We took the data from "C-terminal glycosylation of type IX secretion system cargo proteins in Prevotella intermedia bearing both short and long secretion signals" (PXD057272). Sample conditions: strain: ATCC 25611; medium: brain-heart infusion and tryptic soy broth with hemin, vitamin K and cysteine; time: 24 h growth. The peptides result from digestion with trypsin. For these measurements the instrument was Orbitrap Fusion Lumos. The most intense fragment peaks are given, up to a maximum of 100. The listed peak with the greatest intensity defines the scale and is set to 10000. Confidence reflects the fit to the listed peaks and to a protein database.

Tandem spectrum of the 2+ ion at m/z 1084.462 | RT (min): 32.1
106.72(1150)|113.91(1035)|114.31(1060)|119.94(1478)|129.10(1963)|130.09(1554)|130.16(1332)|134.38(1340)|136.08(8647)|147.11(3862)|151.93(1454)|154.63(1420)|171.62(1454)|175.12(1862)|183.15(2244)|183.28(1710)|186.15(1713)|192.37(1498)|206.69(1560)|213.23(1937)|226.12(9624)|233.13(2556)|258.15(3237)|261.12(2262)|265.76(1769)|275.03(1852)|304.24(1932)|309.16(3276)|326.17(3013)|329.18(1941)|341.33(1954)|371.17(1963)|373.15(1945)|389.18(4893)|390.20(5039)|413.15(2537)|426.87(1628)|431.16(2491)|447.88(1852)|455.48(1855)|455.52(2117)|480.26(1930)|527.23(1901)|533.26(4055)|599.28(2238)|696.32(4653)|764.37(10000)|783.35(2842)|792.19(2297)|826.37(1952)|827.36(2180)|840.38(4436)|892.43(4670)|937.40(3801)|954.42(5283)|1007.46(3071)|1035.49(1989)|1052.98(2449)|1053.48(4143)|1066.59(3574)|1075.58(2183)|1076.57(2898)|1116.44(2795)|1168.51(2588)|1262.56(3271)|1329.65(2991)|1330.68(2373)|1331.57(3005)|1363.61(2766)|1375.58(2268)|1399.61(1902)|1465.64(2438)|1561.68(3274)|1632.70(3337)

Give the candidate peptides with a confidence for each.
YPQM[+15.9949]ATEYDVNGSYE[+14.0157]NEK [0.90]

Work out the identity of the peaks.
ion	m/z
y1-H2O	129.10
y1-NH3	130.09
imm. Y	136.08
y1	147.11
a2	233.13
y2-H2O	258.15
b2	261.12
b3-H2O	371.17
PQM[+15.9949] internal	373.15
b3	389.18
y3	390.20
y4	533.26
y5	696.32
y6	783.35
y7	840.38
y8-NH3	937.40
y8	954.42
y9-H2O	1035.49
y9	1053.48
y10	1168.51
y11	1331.57
y13	1561.68
y14	1632.70

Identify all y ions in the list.
y1, y3, y4, y5, y6, y7, y8, y9, y10, y11, y13 and y14.